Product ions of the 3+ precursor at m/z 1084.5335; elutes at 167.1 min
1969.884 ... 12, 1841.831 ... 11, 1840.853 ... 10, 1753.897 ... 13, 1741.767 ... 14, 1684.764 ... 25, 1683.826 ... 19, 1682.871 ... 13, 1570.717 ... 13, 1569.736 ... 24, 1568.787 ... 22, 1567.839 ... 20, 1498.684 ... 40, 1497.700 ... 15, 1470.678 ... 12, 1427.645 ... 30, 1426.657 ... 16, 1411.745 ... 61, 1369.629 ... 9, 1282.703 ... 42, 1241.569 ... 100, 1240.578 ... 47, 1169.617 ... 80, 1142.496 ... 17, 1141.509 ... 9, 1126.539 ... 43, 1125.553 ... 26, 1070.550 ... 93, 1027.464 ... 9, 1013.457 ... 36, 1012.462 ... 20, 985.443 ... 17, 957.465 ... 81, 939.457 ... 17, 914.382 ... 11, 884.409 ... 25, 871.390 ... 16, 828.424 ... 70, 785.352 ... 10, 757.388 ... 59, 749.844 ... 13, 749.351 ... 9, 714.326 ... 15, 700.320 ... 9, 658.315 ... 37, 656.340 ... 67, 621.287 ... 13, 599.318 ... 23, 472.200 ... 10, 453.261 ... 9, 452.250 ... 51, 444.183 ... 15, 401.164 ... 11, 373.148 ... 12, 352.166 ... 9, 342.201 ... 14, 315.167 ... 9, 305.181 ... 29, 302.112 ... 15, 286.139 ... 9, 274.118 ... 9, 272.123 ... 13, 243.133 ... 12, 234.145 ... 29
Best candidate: VSAERDPEQ(deam)IDWAADGVEIVLEATGFFASK
Estimated probability: 98%
Next best: -
Modified residues: deamidation on Q9; Mass error: +3.6 ppm; Intensity explained: 78%; Bonds covered: 22 of 29; Protein match: Glyceraldehyde-3-phosphate dehydrogenase (gapC, Q8DVV3); Residues whose order the peaks leave open: V1-D6, P7-E8, S29-K30
Interpreted peaks: 234.15: y2 | 243.13: internal Q(deam)I | 272.12: internal DGV | 274.12: internal DW-CO | 286.14: internal GVE | 302.11: internal DW | 305.18: y3 | 342.20: internal VEI | 352.17: internal GFF | 373.15: internal DWA | 401.16: internal DGVE | 452.25: y4 | 599.32: y5 | 621.29: b11^2 | 656.34: y6 | 658.32: b6 | 714.33: b12^2 | 749.84: b13^2 | 757.39: y7 | 828.42: y8 | 871.39: b16^2 | 884.41: b8 | 939.46: y9-H2O | 957.47: y9 | 985.44: b18^2 | 1013.46: b9 | 1070.55: y10 | 1126.54: b10 | 1169.62: y11 | 1241.57: b11 | 1282.70: y12 | 1411.75: y13 | 1427.65: b12 | 1470.68: a13 | 1498.68: b13 | 1567.84: y15 | 1682.87: y16 | 1741.77: b16 | 1753.90: y17 | 1840.85: b17 | 1969.88: b18

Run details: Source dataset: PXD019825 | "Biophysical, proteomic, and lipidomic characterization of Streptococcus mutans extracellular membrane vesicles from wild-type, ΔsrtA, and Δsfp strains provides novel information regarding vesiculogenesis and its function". The sample was taken from Streptococcus mutans serotype C. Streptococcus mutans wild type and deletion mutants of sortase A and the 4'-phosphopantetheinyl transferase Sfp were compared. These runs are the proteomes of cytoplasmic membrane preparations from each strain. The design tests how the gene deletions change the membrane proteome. Bligh and Dyer protein extraction, trypsin/Lys-C digestion, nanoLC on C18 with a 260 min gradient, Q Exactive HF Orbitrap, label-free, data-dependent acquisition. Conditions of this sample: material: cytoplasmic membrane; medium: Terleckyj defined medium; genotype: srtA deletion. Enzymatic digestion was performed using trypsin. Instrument of acquisition: Q Exactive HF.